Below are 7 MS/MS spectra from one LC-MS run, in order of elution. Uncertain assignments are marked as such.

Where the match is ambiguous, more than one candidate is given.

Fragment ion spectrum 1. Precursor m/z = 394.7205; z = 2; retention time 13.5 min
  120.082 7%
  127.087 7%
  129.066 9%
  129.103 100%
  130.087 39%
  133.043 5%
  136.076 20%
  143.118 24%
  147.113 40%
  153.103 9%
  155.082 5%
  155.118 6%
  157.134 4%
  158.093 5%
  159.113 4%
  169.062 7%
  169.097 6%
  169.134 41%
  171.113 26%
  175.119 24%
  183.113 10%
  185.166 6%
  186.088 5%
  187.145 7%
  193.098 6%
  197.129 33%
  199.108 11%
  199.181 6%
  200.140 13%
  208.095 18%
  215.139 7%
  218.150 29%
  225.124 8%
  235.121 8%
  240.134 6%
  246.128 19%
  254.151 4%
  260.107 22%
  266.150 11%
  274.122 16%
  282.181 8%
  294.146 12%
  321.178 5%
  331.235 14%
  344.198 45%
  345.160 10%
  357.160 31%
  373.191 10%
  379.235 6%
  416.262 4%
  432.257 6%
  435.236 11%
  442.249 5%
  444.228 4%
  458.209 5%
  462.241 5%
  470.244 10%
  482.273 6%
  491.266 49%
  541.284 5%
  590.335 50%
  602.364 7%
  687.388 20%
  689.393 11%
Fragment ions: 147.113 (y1 +K), 218.150 (y2 +A), 331.235 (y3 +I), 491.266 (y4 +C[Carbamidomethyl]), 590.335 (y5 +V), 687.388 (y6 +P), 344.198 (y6^2), 199.108 (b2 +TP), 458.209 (b4 +VC[Carbamidomethyl]), 129.103 (y1-H2O), 130.087 (y1-NH3), 200.140 (y2-H2O), 171.113 (a2), 345.160 (internal-C[Carbamidomethyl]IA), 357.160 (internal-PVC[Carbamidomethyl]), 373.191 (internal-VC[Carbamidomethyl]I), 444.228 (internal-VC[Carbamidomethyl]IA), 470.244 (internal-PVC[Carbamidomethyl]I), 541.284 (internal-PVC[Carbamidomethyl]IA), 133.043 (immonium C(cam))
Peptide call: TPVC[Carbamidomethyl]IAK - confident
Calculated mass: 787.4262 Da; Bonds covered: 6 of 6; Order not shown by the fragments: none

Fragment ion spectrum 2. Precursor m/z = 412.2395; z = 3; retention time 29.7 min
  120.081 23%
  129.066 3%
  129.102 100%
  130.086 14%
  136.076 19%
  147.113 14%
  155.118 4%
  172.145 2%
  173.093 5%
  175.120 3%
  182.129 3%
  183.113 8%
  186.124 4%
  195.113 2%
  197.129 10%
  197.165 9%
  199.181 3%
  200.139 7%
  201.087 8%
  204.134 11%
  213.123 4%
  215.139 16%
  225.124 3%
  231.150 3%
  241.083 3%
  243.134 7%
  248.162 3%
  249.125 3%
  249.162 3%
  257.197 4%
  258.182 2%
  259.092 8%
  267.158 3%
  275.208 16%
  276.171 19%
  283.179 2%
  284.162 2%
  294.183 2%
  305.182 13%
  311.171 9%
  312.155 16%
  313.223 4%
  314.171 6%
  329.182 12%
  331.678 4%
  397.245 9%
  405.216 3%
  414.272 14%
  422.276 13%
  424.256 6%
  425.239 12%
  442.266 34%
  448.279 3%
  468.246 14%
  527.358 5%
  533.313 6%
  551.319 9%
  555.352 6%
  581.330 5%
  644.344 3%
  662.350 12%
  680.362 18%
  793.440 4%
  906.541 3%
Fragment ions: 147.113 (y1 +K), 551.319 (y4 +KFE), 793.440 (y6 +EI), 200.139 (b2 +KA), 329.182 (b3 +E), 442.266 (b4 +L), 129.102 (y1-H2O), 130.086 (y1-NH3), 405.216 (y3-H2O), 533.313 (y4-H2O), 267.158 (y4-H2O^2), 182.129 (b2-H2O), 183.113 (b2-NH3), 311.171 (b3-H2O), 312.155 (b3-NH3), 424.256 (b4-H2O), 425.239 (b4-NH3), 213.123 (b4-NH3^2), 172.145 (a2), 414.272 (a4), 314.171 (internal-AEL), 120.081 (immonium F)
Peptide call: KAELEIKFEK - possible / KAEELIKFEK - unlikely / LEKALFTPSTK - unlikely

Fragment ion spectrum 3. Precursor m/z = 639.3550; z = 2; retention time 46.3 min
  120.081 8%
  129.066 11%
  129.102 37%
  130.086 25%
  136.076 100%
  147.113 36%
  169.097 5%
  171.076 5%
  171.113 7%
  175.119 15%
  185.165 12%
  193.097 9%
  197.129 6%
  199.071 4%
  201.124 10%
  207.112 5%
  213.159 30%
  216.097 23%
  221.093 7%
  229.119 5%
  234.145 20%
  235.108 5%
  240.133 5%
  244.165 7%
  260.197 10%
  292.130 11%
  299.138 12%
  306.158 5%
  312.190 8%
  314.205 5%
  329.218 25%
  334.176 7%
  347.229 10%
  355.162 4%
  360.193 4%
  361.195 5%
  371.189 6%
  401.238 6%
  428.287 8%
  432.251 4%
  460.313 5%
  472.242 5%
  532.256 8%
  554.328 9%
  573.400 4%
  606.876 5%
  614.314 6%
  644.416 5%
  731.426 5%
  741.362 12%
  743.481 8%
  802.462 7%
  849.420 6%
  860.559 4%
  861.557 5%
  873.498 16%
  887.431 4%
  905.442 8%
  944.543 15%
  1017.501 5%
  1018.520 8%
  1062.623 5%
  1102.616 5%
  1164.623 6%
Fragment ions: 147.113 (y1 +K), 260.197 (y2 +I), 731.426 (y6), 802.462 (y7 +A), 873.498 (y8 +A), 944.543 (y9 +A), 1164.623 (y11 +GY), 171.113 (b2 +IG), 334.176 (b3 +Y), 905.442 (b9), 1018.520 (b10 +I), 129.102 (y1-H2O), 130.086 (y1-NH3), 887.431 (b9-H2O), 292.130 (internal-GYA), 472.242 (internal-DKDI), 136.076 (immonium Y)
Peptide call: IGYAAADKDIIK - probable
Calculated mass: 1276.7027 Da; Bonds covered: 9 of 11; Order not shown by the fragments: D7-D9

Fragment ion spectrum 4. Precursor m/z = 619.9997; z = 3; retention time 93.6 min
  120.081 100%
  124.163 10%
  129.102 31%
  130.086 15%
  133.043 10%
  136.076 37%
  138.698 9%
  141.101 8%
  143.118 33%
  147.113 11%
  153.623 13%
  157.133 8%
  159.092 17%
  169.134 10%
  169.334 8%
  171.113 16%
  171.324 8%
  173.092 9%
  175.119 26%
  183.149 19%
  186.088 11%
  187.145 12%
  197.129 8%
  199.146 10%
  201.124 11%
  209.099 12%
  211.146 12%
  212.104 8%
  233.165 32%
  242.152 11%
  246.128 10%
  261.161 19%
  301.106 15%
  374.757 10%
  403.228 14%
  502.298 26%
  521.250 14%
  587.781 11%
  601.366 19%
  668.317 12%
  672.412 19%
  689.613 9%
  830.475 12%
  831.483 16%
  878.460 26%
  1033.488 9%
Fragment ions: 175.119 (y1 +R), 403.228 (y3 +VE), 502.298 (y4 +V), 601.366 (y5 +V), 672.412 (y6 +A), 830.475 (y8 +GT), 171.113 (b2 +GL), 242.152 (b3 +A), 143.118 (a2), 133.043 (immonium C(cam))
Peptide call: GLATLC[Carbamidomethyl]IGGGQGTAVVVER - probable
Calculated mass: 1856.9778 Da; Bonds covered: 8 of 18; Order not shown by the fragments: G1-L2, T4-Q11, G12-T13, V17-E18

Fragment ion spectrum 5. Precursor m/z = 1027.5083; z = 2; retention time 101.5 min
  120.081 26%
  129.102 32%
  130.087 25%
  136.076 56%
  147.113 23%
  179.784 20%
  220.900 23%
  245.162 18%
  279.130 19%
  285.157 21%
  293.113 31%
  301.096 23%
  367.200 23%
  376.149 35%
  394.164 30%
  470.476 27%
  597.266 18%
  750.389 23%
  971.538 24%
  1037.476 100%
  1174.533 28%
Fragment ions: 147.113 (y1 +K), 367.200 (y3 +GY), 1037.476 (y9), 1174.533 (y10 +H), 293.113 (b2 +YE), 394.164 (b3 +T), 129.102 (y1-H2O), 130.087 (y1-NH3), 376.149 (b3-H2O), 120.081 (immonium F), 136.076 (immonium Y)
Peptide call: YETIFILHPSLDEEGYK - probable
Calculated mass: 2053.0044 Da; Bonds covered: 6 of 16; Order not shown by the fragments: Y1-E2, I4-L7, P9-E14, G15-Y16

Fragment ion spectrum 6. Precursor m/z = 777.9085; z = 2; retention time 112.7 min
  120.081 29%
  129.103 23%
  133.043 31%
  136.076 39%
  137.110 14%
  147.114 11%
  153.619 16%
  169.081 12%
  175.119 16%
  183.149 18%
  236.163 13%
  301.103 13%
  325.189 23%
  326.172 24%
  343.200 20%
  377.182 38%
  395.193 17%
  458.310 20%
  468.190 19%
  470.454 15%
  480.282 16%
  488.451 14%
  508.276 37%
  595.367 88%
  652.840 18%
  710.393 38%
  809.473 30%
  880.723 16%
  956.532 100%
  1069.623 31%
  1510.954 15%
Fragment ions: 175.119 (y1 +R), 458.310 (y4 +GLL), 595.367 (y5 +H), 710.393 (y6 +D), 809.473 (y7 +V), 956.532 (y8 +F), 1069.623 (y9 +I), 326.172 (b3 +[Gln->pyro-Glu]-QLT), 468.190 (b4-H2O), 120.081 (immonium F), 133.043 (immonium C(cam))
Peptide call: [Gln->pyro-Glu]-QLTC[Carbamidomethyl]IFVDHGLLR - confident
Calculated mass: 1553.8024 Da; Bonds covered: 8 of 12; Order not shown by the fragments: Q1-T3, G10-L12

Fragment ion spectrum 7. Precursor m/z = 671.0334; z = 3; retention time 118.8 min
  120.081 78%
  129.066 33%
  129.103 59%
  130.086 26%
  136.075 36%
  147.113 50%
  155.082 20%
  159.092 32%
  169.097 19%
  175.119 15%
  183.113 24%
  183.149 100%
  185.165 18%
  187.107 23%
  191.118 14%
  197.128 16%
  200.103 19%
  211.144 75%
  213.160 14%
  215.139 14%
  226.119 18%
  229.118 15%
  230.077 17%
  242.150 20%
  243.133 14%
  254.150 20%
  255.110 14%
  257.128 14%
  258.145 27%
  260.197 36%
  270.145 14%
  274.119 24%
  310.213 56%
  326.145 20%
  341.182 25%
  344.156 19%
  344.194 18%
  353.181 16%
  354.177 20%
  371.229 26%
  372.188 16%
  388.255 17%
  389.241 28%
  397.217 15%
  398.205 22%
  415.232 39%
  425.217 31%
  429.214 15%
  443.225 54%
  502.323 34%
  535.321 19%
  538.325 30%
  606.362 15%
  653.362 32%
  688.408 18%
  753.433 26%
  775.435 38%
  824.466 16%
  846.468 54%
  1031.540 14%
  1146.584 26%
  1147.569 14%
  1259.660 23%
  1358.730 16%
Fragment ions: 147.113 (y1 +K), 260.197 (y2 +L), 389.241 (y3 +E), 502.323 (y4 +I), 688.408 (y5 +W), 775.435 (y6 +S), 846.468 (y7 +A), 1146.584 (y10 +DNA), 1259.660 (y11 +L), 1358.730 (y12 +V), 129.066 (b2 +AG), 200.103 (b3 +A), 344.156 (b5 +SG), 443.225 (b6 +V), 653.362 (b8 +PI), 129.103 (y1-H2O), 130.086 (y1-NH3), 371.229 (y3-H2O), 326.145 (b5-H2O), 425.217 (b6-H2O), 415.232 (a6), 254.150 (internal-GVP), 310.213 (internal-VPI), 341.182 (internal-SGVP), 429.214 (internal-WIE), 538.325 (internal-PIVLD), 159.092 (immonium W)
Peptide call: AGASGVPIVLDNAASWIELK - confident
Calculated mass: 2010.0786 Da; Bonds covered: 14 of 19; Order not shown by the fragments: A1-G2, S4-G5, P7-I8, D11-A13

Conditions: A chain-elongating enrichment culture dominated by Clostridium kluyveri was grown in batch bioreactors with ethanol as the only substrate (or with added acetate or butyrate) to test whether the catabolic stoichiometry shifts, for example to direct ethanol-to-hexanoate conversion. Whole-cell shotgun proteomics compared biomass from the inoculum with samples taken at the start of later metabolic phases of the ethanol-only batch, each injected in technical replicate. Recorded for this sample: organism: Clostridium kluyveri-dominated enrichment culture; material: cell pellet; medium: mineral medium. The enzyme used for digestion was trypsin. Measured on Q Exactive (HCD).